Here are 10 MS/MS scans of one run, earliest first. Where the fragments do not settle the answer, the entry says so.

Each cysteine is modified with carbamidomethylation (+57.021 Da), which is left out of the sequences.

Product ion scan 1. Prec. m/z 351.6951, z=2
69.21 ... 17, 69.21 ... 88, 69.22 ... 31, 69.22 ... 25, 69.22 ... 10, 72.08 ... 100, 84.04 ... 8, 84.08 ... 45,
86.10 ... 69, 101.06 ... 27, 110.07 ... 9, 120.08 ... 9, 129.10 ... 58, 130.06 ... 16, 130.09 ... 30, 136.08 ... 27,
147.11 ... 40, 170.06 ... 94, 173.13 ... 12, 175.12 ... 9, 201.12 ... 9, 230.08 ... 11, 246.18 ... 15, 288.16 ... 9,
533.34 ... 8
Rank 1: not identified

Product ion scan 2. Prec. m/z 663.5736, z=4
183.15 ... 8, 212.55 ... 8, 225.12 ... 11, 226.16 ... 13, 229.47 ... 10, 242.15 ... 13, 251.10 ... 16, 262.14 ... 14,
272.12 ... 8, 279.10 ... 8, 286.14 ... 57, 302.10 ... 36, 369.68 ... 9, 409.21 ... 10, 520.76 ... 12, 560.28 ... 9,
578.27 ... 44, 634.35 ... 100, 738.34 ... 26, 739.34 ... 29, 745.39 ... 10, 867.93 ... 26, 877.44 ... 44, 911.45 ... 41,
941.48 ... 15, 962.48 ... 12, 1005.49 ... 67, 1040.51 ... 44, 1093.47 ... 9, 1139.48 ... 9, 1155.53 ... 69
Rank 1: IQADDVSTSGEDVKEREDFEIIR
Certainty: 0.60
Assignments: 225.12: b2-NH3; 242.15: b2; 302.10: int ADD; 867.93: y14++; 911.45: y15++; 1005.49: y17++

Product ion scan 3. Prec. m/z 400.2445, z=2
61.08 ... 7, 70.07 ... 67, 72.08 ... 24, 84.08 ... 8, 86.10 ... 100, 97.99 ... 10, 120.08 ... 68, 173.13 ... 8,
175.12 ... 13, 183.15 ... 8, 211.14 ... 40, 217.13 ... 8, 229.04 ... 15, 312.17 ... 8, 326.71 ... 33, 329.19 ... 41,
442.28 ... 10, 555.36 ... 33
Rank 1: FPLIPGR
Certainty: 0.95
PTMs: none
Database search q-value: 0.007
Protein match: Reticulon-4-interacting protein 1, mitochondrial (rad-8, Q4W4Z2)
Taxon: Caenorhabditis elegans
Assignments: 70.07: imm P; 86.10: imm L/I; 120.08: imm F; 175.12: y1; 183.15: int PL-CO; 211.14: int PL; 217.13: a2; 312.17: y3-NH3; 326.71: y6++; 329.19: y3; 442.28: y4; 555.36: y5

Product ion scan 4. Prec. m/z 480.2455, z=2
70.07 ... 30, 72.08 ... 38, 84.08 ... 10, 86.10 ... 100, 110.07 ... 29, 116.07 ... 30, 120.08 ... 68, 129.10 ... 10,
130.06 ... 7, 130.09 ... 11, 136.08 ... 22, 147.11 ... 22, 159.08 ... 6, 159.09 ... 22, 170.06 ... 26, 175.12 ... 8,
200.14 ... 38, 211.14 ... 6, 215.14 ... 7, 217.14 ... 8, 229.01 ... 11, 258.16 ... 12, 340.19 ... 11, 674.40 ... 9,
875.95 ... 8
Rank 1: not identified

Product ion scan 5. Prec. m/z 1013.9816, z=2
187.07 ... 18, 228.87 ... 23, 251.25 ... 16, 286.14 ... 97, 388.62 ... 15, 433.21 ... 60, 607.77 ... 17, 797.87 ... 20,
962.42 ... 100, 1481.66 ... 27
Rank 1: DAVFIGPLHDPCTADEAAK
Certainty: 0.90
PTMs: only the fixed ones
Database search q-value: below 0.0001
Protein match: DUF4440 domain-containing protein (CELE_R102.2, Q21888)
Taxon: Caenorhabditis elegans
Assignments: 187.07: b2; 286.14: b3; 433.21: b4; 607.77: y11++; 797.87: y15++; 962.42: y9; 1481.66: y14

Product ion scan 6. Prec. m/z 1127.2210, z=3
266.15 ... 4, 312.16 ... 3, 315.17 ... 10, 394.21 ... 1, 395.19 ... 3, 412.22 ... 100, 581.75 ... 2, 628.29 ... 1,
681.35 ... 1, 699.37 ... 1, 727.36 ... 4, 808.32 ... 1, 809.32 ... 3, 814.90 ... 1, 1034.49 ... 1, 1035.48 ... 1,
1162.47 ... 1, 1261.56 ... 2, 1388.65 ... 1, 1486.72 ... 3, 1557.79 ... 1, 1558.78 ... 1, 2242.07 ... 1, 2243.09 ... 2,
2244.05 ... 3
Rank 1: IIPGANHESDPNAAVAAAQAASGQPVDTTGGVPPAQ
Certainty: 0.60
Assignments: 266.15: int PPA; 312.16: int PVD; 315.17: y3; 394.21: y4-H2O; 395.19: y4-NH3; 412.22: y4; 814.90: b17++; 1034.49: b10; 1486.72: b15; 1557.79: b16; 2242.07: b24; 2243.09: b24 isotope

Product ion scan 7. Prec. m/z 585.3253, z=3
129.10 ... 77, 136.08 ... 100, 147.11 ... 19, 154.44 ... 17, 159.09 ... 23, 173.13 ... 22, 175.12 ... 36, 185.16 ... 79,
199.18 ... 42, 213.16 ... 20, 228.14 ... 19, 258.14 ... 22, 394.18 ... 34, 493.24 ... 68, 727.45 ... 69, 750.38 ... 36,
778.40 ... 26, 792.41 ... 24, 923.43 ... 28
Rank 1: VIIEHGELLSGIVCSK
Certainty: 0.90
PTMs: only the fixed ones
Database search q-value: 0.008
Protein match: DNA-directed RNA polymerase II subunit RPB1 (ama-1, P16356)
Taxon: Caenorhabditis elegans
Assignments: 129.10: y1-H2O; 147.11: y1; 185.16: a2; 213.16: b2; 258.14: int LSG; 394.18: y3; 493.24: y4; 750.38: y7; 778.40: b7

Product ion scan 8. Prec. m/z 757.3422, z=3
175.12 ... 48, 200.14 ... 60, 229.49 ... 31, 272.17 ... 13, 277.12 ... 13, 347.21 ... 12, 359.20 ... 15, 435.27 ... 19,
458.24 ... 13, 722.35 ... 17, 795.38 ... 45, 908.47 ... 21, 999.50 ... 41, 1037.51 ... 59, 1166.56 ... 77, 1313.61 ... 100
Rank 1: EAYNMFACNGILFNHESPR
Certainty: 0.90
PTMs: only the fixed ones
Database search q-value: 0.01
Protein match: GDP-mannose 4,6 dehydratase 1 (bre-1, Q18801)
Taxon: Caenorhabditis elegans
Assignments: 175.12: y1; 272.17: y2; 359.20: y3; 722.35: y12++; 999.50: y8
Apparently also in the isolation window: AKFEELNMDLFR (2+, m/z 756.88): 200.14: b2; 347.21: b3; 435.27: y3; 795.38: y6; 908.47: y7; 1037.51: y8; 1313.61: y10

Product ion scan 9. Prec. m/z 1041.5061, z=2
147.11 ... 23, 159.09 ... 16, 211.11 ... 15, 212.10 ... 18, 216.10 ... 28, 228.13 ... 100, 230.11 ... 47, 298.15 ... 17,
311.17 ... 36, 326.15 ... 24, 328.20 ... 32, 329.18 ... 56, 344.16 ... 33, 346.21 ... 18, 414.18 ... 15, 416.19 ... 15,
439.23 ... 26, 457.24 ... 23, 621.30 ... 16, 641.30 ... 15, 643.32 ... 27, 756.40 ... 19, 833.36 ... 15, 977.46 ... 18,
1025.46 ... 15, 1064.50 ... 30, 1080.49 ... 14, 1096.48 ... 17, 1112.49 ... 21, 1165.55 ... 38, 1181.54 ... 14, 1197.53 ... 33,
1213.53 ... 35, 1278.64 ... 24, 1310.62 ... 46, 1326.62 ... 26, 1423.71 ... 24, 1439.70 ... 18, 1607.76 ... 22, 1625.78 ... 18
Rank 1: no reliable match

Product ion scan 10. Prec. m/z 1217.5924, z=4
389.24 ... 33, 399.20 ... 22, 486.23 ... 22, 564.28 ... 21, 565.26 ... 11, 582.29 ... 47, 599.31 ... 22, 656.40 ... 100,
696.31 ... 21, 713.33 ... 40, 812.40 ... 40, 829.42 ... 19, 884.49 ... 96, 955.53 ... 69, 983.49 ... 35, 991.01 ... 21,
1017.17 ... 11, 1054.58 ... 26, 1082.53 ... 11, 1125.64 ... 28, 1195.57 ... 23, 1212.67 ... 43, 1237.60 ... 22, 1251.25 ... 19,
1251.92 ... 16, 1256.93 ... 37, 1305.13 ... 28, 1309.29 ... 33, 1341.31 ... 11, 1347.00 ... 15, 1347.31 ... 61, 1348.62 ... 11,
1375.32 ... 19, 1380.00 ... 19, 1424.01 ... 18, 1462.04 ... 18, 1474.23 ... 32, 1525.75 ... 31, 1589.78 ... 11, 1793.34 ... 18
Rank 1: unknown

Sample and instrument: The sample was prepared from Caenorhabditis elegans. Sample details: material: whole animals, neuronal proteins labelled by TurboID; genotype: pan-neuronal pkc-1(A160E) gain of function; pan-neuronal TurboID; time: young adult; extract: streptavidin-enriched proteins, total peptides. The proteins had been digested by trypsin. Note that the data were acquired on Q Exactive HF with HCD fragmentation.